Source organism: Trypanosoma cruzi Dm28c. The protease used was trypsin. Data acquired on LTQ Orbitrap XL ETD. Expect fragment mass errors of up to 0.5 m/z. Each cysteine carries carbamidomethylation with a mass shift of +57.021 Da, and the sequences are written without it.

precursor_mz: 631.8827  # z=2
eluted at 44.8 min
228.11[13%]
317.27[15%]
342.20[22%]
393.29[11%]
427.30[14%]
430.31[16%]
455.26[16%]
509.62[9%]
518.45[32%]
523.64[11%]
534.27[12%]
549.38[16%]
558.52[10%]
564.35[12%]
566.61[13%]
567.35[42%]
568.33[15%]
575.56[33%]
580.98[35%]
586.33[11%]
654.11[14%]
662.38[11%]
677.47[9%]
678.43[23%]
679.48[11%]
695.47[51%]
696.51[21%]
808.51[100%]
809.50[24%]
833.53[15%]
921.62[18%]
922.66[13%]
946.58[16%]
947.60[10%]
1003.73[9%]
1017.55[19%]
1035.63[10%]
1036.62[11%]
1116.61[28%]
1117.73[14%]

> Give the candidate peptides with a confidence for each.
LNNLLQHIAVK (very high)

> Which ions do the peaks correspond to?
317.27: y3+
430.31: y4+
567.35: y5+
695.47: y6+
808.51: y7+
921.62: y8+
1035.63: y9+
518.45: y9++
575.56: y10++
228.11: b2+
342.20: b3+
455.26: b4+
833.53: b7+
946.58: b8+
1017.55: b9+
1116.61: b10+
549.38: y5-H2O+
677.47: y6-H2O+
427.30: a4+
678.43: b6-H2O+ or y6-NH3+
809.50: y7+ M+1
922.66: y8+ M+1
947.60: b8+ M+1
1117.73: b10+ M+1